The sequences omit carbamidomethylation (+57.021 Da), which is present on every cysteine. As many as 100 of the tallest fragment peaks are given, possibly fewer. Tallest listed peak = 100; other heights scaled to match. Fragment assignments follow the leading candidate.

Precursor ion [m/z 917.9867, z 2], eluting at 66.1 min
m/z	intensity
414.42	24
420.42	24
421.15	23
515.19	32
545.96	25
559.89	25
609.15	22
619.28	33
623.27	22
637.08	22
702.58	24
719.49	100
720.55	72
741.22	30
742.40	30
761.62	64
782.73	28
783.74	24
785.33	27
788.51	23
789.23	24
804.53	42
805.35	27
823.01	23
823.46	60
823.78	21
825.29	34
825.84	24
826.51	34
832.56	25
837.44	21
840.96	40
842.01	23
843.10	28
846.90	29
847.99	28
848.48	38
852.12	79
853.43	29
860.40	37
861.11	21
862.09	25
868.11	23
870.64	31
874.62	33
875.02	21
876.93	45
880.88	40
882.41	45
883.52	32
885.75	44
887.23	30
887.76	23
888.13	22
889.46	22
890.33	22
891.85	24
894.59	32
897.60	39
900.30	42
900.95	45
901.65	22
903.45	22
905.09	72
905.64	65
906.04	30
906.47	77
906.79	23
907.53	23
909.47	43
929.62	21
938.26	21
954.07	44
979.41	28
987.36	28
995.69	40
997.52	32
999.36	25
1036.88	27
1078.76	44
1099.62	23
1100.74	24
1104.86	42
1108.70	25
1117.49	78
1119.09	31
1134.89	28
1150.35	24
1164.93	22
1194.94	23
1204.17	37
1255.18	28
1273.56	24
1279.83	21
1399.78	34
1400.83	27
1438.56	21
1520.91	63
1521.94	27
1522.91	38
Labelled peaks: 515.19 [y5], 719.49 [y7], 832.56 [y8], 861.11 [y16++], 909.47 [p-H2O++], 995.69 [y9], 1099.62 [b10-NH3], 1108.70 [y10], 1520.91 [y14], 1521.94 [y14 isotope]
Call: NAEPSEVLYIGFPASLK (90%)
Modified residues: none
Formula: C85H131N19O26
Calculated monoisotopic mass: 1833.9513 Da
Mass error: +4.1 ppm

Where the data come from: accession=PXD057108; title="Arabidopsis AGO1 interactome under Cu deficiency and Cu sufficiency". The sample derives from Arabidopsis thaliana. Seedlings grown 12 days on Cu-sufficient or Cu-deficient plates; TST-AGO1 complexes purified on Strep-Tactin XT; short SDS-PAGE, in-gel trypsin digestion, C18 desalting; nanoLC C18 60 min gradient, Orbitrap Fusion positive DDA Top50 with CID ion-trap MS/MS. Sample conditions: strain: Col-0; material: seedlings; time: 12 days growth; extract: Strep-Tactin affinity purification of TST-AGO1 complexes. The digestion used trypsin. Mass spectrometer: Orbitrap Fusion. Fragmentation method: CID. MS2 resolution: low (0.5 m/z tolerance).